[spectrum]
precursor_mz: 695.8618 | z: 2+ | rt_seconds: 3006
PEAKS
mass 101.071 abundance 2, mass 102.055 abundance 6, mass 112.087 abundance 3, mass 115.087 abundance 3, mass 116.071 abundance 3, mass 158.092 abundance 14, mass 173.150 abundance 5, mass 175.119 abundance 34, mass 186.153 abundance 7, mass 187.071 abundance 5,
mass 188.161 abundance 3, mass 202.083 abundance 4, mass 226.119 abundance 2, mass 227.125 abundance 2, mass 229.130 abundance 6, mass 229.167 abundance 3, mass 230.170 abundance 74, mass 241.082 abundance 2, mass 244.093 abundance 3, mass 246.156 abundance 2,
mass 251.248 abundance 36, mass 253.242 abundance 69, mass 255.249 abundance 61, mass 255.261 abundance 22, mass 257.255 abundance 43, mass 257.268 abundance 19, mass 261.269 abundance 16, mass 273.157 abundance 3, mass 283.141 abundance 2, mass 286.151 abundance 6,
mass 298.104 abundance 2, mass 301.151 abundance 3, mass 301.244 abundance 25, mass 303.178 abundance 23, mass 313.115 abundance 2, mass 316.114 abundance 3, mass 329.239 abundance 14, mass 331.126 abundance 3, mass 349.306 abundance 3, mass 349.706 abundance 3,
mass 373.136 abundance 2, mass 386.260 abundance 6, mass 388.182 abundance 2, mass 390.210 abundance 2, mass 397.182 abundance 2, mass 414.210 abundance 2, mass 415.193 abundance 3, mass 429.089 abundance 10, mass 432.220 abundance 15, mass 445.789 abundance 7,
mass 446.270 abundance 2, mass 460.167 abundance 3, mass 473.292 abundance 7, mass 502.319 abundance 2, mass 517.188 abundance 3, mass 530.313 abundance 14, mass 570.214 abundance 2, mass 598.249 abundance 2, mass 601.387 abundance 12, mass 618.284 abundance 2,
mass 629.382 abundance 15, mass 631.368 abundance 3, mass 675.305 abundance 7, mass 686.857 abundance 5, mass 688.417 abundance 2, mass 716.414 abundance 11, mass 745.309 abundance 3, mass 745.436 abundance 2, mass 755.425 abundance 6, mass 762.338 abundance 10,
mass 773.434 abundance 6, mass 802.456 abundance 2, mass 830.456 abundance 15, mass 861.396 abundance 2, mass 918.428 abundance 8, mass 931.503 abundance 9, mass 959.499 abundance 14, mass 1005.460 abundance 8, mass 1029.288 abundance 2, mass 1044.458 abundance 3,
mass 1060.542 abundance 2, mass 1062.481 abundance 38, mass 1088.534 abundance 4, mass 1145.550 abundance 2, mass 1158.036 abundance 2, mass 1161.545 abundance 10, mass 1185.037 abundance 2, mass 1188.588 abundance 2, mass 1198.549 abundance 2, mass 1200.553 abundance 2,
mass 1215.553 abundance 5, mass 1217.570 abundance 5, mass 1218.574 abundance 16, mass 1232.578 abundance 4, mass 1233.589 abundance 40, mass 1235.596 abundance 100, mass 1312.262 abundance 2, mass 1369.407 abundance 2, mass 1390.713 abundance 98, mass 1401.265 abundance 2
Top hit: (tmt)-VGSGVSGGEEGAR
Confidence: very strong
PTMs: a TMT 6/10/11-plex tag on the N-terminus | Chemical formula: C53[13C]4H96N17[15N]O22 | Mass error: +2.8 ppm | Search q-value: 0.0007 | Source protein: 6-phosphogluconate dehydrogenase, decarboxylating (A0A3Q2FZD7) | Neutral mass: 1389.709 Da | Cleavage: one end was not made by the enzyme | Residues the ladder does not order: none
Ion assignments:
- y1, 175.12
- y2, 246.16
- y3, 303.18
- y4, 432.22
- y6, 618.28
- y7, 675.31
- y8, 762.34
- y10, 918.43
- y11, 1005.46
- y12, 1062.48
- b1, 329.24
- b2, 386.26
- b3, 473.29
- b4, 530.31
- b5, 629.38
- b6, 716.41
- b7, 773.43
- b8, 830.46
- b9, 959.50
- b10, 1088.53
- y1-NH3, 158.09
- y2-NH3, 229.13
- y3-NH3, 286.15
- y4-H2O, 414.21
- y4-NH3, 415.19
- y8-NH3, 745.31
- b7-H2O, 755.43
- a1, 301.24
- a4, 502.32
- a5, 601.39
- a6, 688.42
- a7, 745.44
- a8, 802.46
- a9, 931.50
- a10, 1060.54
- precursor-H2O²⁺, 686.86
- precursor, 1390.71
- int. GSG, 202.08
- int. GGE, 244.09
- int. GEE-H2O, 298.10
- int. GSGV, 301.15
- int. GEE, 316.11
- int. SGGE, 331.13
- int. GGEE, 373.14
- Imm-E, 102.06
- Imm-R-NH3, 112.09
- cleaved tag, 230.17

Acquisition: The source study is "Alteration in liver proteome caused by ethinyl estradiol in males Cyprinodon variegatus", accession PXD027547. The sample material stems from Cyprinodon variegatus. Experimental condition: run type: fraction series; material: liver; sex: male; TMT mix: 5 ethinyl estradiol 100 ng/L pools and 5 solvent control (DMSO) pools; time: 7 days exposure. Protease: trypsin. Instrument used: LTQ Orbitrap Elite.